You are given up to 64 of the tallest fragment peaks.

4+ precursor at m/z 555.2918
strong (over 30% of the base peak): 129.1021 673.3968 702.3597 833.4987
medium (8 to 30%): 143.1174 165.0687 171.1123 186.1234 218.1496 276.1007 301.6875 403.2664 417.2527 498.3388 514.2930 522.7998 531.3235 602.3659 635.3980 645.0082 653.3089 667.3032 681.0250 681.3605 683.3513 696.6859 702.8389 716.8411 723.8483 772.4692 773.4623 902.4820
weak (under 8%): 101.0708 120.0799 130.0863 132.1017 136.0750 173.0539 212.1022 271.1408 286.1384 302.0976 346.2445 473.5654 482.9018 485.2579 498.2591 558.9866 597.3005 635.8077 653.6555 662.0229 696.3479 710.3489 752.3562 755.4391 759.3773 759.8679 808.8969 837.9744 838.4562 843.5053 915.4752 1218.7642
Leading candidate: LGDEETVRKAM[+15.9949]EAVAAQGKAK
Posterior probability: 0.99
PTMs: oxidation on M11 | Chemical formula: C92H160N28O33S | Theoretical neutral mass: 2217.1423 Da | Error: -1.9 ppm | Matched intensity: 56% | Bonds covered: 13 of 20 | Precursor neutral mass: 2217.138 Da | Residues the ladder does not order: T6-E12, A20-K21
Fragment assignments:
  101.0708 Q immonium
  129.1021 y1-H2O
  130.0863 y1-NH3
  143.1174 a2
  171.1123 b2
  173.0539 int. GD
  186.1234 int. GK
  218.1496 y2
  271.1408 int. AAQ
  286.1384 b3
  301.6875 y6^2
  302.0976 int. GDE
  346.2445 y3
  403.2664 y4
  482.9018 b13^3
  514.2930 y5-NH3
  531.3235 y5
  558.9866 y16^3
  602.3659 y6
  645.0082 y18^3
  673.3968 y7
  683.3513 y19^3
  702.3597 y20^3
  723.8483 b13^2
  755.4391 y8-NH3
  772.4692 y8
  808.8969 b15^2
  837.9744 y16^2
  843.5053 y9
  902.4820 y17^2

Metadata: Sampled organism(s): Homo sapiens. The technique used to fragment the peptides was HCD.